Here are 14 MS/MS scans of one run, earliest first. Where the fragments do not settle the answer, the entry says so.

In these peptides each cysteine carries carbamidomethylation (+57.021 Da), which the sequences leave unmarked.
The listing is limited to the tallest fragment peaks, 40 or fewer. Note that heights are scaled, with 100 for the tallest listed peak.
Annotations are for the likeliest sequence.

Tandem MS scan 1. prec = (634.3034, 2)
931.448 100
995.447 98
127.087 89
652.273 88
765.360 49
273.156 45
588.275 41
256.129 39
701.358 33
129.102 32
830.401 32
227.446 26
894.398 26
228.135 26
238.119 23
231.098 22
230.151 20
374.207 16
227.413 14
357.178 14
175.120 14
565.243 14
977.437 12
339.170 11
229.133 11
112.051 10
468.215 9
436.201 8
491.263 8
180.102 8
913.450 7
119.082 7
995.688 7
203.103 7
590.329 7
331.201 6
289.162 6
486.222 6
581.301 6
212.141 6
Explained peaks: y1 (175.120); int(TE-CO) (203.103); int(TE) (231.098); b2-NH3 (256.129); b2 (273.156); y2 (289.162); b3-NH3 (357.178); b3 (374.207); y3 (436.201); b4-NH3 (486.222); y4 (565.243); y5-CH4SO (588.275); y5 (652.273); y6-CH4SO (701.358); y6 (765.360); y7-CH4SO (830.401); y7 (894.398); y8-CH4SO (931.448); y8-H2O (977.437); y8 (995.447)
Leading candidate: TK[+43.0058]TEISEM[+15.9949]NR
Confidence: 90%
Protein match: Keratin, type II cytoskeletal 8 (KRT8, P05787)

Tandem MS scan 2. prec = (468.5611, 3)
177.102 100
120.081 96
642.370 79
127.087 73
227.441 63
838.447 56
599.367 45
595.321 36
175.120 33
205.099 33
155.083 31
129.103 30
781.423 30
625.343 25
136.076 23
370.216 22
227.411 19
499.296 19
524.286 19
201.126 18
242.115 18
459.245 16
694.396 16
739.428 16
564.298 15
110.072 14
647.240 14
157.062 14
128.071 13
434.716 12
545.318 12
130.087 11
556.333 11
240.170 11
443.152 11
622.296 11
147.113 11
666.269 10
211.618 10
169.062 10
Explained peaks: imm. F (120.081); y1 (175.120); a2 (177.102); b2 (205.099); y6++ (370.216); y4 (545.318); y5-NH3 (625.343); y5 (642.370); b8-H2O (647.240); y6 (739.428)
Leading candidate: GFSDSGGGPPAK[+43.0058]QR
Confidence: 40%

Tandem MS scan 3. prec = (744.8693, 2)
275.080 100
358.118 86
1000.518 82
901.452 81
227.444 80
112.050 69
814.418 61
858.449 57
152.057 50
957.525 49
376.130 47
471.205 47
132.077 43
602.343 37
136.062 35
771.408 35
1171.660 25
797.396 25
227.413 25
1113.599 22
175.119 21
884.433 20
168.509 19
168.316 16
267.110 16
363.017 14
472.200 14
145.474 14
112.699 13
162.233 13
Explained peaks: y1 (175.119); b2 (275.080); b3-H2O (358.118); b3 (376.130); b4-H2O (471.205); y6 (602.343); y8-NH3 (797.396); y8 (814.418); y9-NH3 (884.433); y9 (901.452); y10 (1000.518); y11 (1113.599)
Leading candidate: NCTIVSPDAGGAK[+43.0058]R
Confidence: 80%

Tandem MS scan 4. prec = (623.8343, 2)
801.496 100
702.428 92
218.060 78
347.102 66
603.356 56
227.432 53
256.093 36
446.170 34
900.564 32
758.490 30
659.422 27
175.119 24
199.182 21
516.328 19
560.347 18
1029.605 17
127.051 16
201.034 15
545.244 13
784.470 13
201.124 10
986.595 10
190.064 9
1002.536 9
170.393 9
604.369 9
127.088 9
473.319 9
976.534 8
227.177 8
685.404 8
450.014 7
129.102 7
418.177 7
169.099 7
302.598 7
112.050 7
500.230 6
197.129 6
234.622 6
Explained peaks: y1 (175.119); a2 (190.064); b2 (218.060); b3 (347.102); a4 (418.177); b4 (446.170); y4 (516.328); b5 (545.244); y5 (603.356); y6-NH3 (685.404); y6 (702.428); y7-NH3 (784.470); y7 (801.496); y8 (900.564); y9 (1029.605)
Leading candidate: GCEVVVSGK[+43.0058]LR
Confidence: 85%
Protein match: Small ribosomal subunit protein uS3 (RPS3, P23396)

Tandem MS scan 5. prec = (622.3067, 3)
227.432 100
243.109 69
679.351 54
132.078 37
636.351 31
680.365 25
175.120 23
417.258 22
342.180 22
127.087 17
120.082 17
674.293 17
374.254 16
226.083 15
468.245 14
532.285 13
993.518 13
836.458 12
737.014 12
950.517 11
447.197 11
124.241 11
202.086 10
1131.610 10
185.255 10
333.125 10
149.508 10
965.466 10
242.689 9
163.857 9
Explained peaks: imm. F (120.082); y1 (175.120); b2-NH3 (226.083); b2 (243.109); int(AM[+15.9949]N) (333.125); b3 (342.180); y3 (417.258); y4 (532.285); b6 (674.293); y5 (679.351); y8 (993.518)
Leading candidate: NQVAM[+15.9949]NPTNTVFDAK[+43.0058]R
Confidence: 90%
Protein match: Heat shock cognate 71 kDa protein (HSPA8, P11142)

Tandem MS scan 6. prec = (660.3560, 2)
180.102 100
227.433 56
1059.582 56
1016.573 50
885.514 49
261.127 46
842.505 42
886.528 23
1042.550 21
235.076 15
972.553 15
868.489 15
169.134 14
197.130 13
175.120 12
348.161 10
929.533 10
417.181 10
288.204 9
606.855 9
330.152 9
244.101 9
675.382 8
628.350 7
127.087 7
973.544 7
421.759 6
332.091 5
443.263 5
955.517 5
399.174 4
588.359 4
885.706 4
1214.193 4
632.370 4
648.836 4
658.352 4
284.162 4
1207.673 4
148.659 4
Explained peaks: y1 (175.120); b2-CH4SO (197.130); b2 (261.127); b3-CH4SO (284.162); y2 (288.204); b3-H2O (330.152); b3 (348.161); b4-H2O (417.181); y7++ (443.263); y5-NH3 (658.352); y5 (675.382); y7-NH3 (868.489); y7 (885.514); y8-NH3 (955.517); y8 (972.553); y9-NH3 (1042.550); y9 (1059.582)
Leading candidate: IM[+15.9949]SSPLSK[+43.0058]ELR
Confidence: 90%

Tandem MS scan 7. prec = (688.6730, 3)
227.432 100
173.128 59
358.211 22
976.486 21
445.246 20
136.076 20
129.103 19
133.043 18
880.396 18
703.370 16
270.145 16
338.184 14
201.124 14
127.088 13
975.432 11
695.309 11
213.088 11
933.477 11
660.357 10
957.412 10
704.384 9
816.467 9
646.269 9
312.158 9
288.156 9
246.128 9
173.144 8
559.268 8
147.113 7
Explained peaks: y1-H2O (129.103); imm. C(cam) (133.043); y1 (147.113); b2-H2O (213.088); int(TVS-H2O) (270.145); int(TVS) (288.156); b3-H2O (312.158); y3 (358.211); y4 (445.246); y6 (703.370); y7 (816.467); b9-H2O (957.412); b9 (975.432); y8 (976.486)
Leading candidate: ETVSEESNVLCLSK[+43.0058]SPNK
Confidence: 40%

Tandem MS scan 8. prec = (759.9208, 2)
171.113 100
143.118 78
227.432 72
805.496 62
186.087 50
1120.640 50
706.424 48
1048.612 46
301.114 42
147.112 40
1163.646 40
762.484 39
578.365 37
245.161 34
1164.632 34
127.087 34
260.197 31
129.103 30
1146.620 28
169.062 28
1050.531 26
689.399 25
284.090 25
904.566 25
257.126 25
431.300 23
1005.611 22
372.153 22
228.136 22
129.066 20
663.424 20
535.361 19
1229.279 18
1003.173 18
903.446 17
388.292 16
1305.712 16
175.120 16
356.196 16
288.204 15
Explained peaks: int(AG) (129.066); y1-H2O (129.103); a2 (143.118); y1 (147.112); b2 (171.113); int(GQ) (186.087); b3 (228.136); int(AGQ) (257.126); y2 (260.197); int(GQD) (301.114); b4 (356.196); int(AGQD) (372.153); y3 (431.300); y4 (578.365); y5-NH3 (689.399); y5 (706.424); y6 (805.496); y7 (904.566); y9 (1048.612); y10-NH3 (1146.620); y10 (1163.646)
Leading candidate: VAGQDGSVVQFK[+43.0058]IK
Confidence: 90%

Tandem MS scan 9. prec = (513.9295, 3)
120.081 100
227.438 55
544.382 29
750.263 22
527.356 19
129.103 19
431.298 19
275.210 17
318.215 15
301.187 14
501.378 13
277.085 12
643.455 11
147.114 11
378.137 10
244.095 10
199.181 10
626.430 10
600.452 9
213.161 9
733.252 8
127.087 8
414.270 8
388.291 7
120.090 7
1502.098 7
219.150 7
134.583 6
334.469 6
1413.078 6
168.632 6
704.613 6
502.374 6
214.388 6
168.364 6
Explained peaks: imm. F (120.081); y1-H2O (129.103); y1 (147.114); int(VL) (213.161); int(EN) (244.095); int(EM[+15.9949]) (277.085); y2-NH3 (301.187); y2 (318.215); b3 (378.137); y3-NH3 (414.270); y3 (431.298); y4-NH3 (527.356); y4 (544.382); y5-NH3 (626.430); y5 (643.455); b6 (750.263)
Leading candidate: TEM[+15.9949]ENEFVLIK[+43.0058]K
Confidence: 90%
Protein match: Keratin, type II cytoskeletal 8 (KRT8, P05787)

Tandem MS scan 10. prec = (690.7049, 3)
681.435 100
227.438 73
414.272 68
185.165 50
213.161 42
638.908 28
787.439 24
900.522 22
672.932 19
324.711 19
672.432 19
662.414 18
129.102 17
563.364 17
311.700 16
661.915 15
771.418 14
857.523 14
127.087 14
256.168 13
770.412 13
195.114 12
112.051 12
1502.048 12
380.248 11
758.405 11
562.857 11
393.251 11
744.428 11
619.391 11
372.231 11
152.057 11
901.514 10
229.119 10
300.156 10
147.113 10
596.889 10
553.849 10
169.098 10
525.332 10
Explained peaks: y1-H2O (129.102); y1 (147.113); a2 (185.165); b2 (213.161); int(LDA) (300.156); y4 (414.272); y7-NH3 (770.412); b15++ (771.418); y7 (787.439); y8 (900.522)
Leading candidate: VLLDAPCSGTGVISK[+43.0058]DPAVK
Confidence: 35%

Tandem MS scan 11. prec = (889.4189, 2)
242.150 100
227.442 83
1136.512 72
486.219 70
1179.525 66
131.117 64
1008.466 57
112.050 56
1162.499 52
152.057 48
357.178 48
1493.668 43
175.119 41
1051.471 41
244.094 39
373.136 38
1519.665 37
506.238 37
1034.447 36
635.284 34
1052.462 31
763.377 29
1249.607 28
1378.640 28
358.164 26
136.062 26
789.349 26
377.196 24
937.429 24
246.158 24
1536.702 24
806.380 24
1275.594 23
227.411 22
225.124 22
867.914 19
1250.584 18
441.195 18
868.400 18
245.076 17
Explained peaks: y1 (175.119); b2-NH3 (225.124); b2 (242.150); int(QD) (244.094); int(DE) (245.076); y2 (246.158); b3 (357.178); int(DEI) (358.164); int(QDE) (373.136); y3 (377.196); b4 (486.219); y4 (506.238); y5 (635.284); y6-NH3 (789.349); y6 (806.380); y7 (937.429); y8-NH3 (1034.447); y8 (1051.471); y9-NH3 (1162.499); y9 (1179.525); y10-NH3 (1275.594); y12-NH3 (1519.665); y12 (1536.702)
Leading candidate: LQDEIQNMK[+43.0058]EEMAR
Confidence: 90%
Protein match: Vimentin (VIM, P08670)

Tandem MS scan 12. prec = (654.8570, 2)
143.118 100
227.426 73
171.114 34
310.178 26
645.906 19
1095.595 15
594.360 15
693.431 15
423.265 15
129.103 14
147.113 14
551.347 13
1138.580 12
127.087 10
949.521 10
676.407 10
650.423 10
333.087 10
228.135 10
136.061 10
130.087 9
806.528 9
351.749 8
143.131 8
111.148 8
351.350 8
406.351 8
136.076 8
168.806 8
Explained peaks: y1-H2O (129.103); y1-NH3 (130.087); imm. Y (136.076); a2 (143.118); y1 (147.113); b2 (171.114); b3 (228.135); y2 (310.178); int(GDC) (333.087); y3 (423.265); y4 (594.360); y5-NH3 (676.407); y5 (693.431); y6 (806.528); y7-NH3 (949.521); y9 (1138.580)
Leading candidate: GLGDCLVK[+43.0058]IYK
Confidence: 90%
Protein match: ADP/ATP translocase 2 (SLC25A5, P05141)

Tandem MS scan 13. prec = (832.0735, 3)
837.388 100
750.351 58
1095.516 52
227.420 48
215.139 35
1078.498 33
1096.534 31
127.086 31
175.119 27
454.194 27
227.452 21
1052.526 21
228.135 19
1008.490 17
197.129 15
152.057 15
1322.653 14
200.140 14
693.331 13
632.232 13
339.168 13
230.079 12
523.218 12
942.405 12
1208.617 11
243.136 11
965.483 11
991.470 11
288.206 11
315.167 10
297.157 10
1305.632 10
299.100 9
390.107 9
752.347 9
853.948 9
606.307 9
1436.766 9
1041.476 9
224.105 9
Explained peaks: y1 (175.119); int(IN-CO) (200.140); a2 (215.139); int(IN) (228.135); int(ND) (230.079); b2 (243.136); y2 (288.206); int(NIS-H2O) (297.157); int(NIS) (315.167); b3-H2O (339.168); int(NDC) (390.107); b4-H2O (454.194); y5 (606.307); b5 (632.232); y6 (693.331); y7 (750.351); y8 (837.388); b9-H2O (942.405); y9-NH3 (991.470); y9 (1008.490); b10-H2O (1041.476); y10-NH3 (1078.498); y10 (1095.516); y11 (1208.617); y12-NH3 (1305.632); y12 (1322.653)
Leading candidate: EINDCIGGTVLNISK[+43.0058]SGSCSAIR
Confidence: 90%
Protein match: Ribosomal L1 domain-containing protein 1 (RSL1D1, O76021)

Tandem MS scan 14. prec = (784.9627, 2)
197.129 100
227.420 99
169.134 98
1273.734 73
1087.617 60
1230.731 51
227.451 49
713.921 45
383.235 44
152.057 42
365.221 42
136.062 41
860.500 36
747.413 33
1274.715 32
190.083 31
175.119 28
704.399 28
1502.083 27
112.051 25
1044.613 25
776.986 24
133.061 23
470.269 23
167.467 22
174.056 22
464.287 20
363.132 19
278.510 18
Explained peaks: a2 (169.134); y1 (175.119); b2 (197.129); b4-H2O (365.221); b4 (383.235); b5-H2O (464.287); y6 (747.413); y7 (860.500); y9 (1087.617); y11 (1273.734)
Leading candidate: VPVSVNLLSK[+43.0058]NLSR
Confidence: 75%

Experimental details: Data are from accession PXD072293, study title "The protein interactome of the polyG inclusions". Material from Homo sapiens was analysed. The study identifies proteins associated with polyG intranuclear inclusions, relevant to neuronal intranuclear inclusion disease. HEK293T cells expressing nuclear-localized polyG–EGFP were lysed and the inclusions were purified by differential centrifugation and high-salt and sarcosyl washes, then analysed by proteomics. Sample conditions: strain: HEK293T; material: cells; genotype: nuclear polyG-EGFP overexpression; treatment: transfection with polyG-EGFP plasmid; time: 48 hours post transfection; extract: purified sarcosyl-insoluble inclusion fraction. Proteins were cut into peptides with trypsin. MS instrument: timsTOF Pro | fragmentation: HCD.